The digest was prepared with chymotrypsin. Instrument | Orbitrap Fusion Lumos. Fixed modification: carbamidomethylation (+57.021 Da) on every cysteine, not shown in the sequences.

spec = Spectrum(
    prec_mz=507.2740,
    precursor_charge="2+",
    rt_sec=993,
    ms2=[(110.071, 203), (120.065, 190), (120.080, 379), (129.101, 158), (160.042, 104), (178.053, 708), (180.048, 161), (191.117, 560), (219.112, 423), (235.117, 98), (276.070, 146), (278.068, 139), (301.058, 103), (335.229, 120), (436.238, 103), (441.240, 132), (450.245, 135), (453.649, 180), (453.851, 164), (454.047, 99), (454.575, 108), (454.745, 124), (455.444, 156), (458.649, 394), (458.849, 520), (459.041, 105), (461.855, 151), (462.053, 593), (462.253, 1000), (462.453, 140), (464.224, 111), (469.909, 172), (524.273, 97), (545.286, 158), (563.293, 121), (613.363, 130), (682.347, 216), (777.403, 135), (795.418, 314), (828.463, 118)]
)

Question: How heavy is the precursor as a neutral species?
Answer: Neutral mass: 1012.533 Da; formula: (m/z − 1.00728) × 2.

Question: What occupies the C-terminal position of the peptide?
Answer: That is threonine (T).

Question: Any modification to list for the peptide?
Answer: Negative.

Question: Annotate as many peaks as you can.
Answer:
m/z 120.065: y1
m/z 682.347: y6
m/z 219.112: b2
m/z 795.418: b7
m/z 777.403: b7-H2O
m/z 191.117: a2
m/z 464.224: int PHQT
m/z 563.293: int PHQTV
m/z 110.071: Imm-H
m/z 120.080: Imm-F

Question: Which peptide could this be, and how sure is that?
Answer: AFLPHQTVT, probability 98%

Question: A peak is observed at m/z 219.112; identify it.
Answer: Peak at m/z 219.112, assigned b2: the first 2 residues (AF), charge 1+.

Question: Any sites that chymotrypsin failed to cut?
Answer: 1 left uncut: after F2.